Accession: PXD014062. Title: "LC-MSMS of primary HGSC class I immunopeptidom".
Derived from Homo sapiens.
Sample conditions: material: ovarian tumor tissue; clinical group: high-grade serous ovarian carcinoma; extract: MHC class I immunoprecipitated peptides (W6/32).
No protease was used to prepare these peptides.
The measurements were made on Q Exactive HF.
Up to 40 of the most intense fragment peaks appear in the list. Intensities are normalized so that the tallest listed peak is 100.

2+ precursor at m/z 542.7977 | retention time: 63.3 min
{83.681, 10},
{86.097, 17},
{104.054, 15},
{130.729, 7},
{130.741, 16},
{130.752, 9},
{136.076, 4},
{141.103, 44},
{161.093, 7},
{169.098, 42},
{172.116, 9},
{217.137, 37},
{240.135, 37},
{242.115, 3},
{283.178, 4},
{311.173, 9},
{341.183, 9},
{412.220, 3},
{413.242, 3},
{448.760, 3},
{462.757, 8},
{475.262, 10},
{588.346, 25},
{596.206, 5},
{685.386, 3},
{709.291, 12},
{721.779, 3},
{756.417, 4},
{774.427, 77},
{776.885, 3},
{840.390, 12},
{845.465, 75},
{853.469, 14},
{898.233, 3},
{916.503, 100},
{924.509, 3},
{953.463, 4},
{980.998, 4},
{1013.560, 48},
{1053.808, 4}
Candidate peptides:
  APAAWLRSAAA (prob. 99%)
Chemical formula: C49H77N15O13
Backbone bonds with an ion: 8 of 10
From protein: Stromelysin-3 (MMP11, P24347)
Position in protein: 2-12
Precursor neutral mass: 1083.581 Da
Peak labels: 86.097: immonium L/I; 141.103: a_2+; 161.093: y_2+; 169.098: b_2+; 240.135: b_3+; 283.178: a_4+; 311.173: b_4+; 462.757: b_9++; 475.262: y_5+; 588.346: y_6+; 756.417: y_7-H2O+; 774.427: y_7+; 845.465: y_8+; 853.469: b_8+; 916.503: y_9+; 924.509: b_9+; 1013.560: y_10+